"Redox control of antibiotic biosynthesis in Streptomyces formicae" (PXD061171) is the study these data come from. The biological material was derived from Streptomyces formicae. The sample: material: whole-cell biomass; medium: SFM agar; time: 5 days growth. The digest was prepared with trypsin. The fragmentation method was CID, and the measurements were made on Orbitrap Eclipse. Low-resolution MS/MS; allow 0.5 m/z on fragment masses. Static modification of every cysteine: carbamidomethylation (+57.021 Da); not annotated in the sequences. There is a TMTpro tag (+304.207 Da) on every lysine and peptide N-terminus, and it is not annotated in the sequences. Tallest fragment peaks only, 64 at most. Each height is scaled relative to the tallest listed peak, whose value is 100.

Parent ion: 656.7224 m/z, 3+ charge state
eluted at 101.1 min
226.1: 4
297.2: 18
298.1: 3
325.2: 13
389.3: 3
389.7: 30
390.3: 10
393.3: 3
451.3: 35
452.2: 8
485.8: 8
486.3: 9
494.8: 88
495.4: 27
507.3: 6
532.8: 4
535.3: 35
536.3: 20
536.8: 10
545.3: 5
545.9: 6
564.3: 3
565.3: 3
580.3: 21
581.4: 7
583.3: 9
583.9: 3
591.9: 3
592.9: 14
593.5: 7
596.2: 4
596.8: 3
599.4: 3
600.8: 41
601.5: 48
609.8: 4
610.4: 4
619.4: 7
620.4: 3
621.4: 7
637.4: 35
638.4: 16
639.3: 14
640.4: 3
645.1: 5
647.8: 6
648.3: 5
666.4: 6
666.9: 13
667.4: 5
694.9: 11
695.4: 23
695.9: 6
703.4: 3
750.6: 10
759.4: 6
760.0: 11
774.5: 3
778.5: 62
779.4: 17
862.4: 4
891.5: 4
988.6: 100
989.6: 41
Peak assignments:
451.3  y1
580.3  y2
637.4  y3
750.6  y4
703.4  b4
774.5  b5
988.6  b7
494.8  b7++
545.3  b8++
666.9  b10++
695.4  b11++
759.4  b12++
619.4  y3-H2O
485.8  b7-H2O++
600.8  b9-H2O++
452.2  y1 M+1
581.4  y2 M+1
638.4  y3 M+1
989.6  b7 M+1
Peptide call: GDLLATLTELGEK [99%]
Modified residues: only the fixed ones; Molecular formula: C75[13C]14H152N16[15N]4O28; Theoretical neutral mass: 1967.1436 Da; Mass error: +0.9 ppm; Explained intensity: 50%; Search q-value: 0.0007; Protein's organism: Streptomyces formicae; Observed mass: 1967.145 Da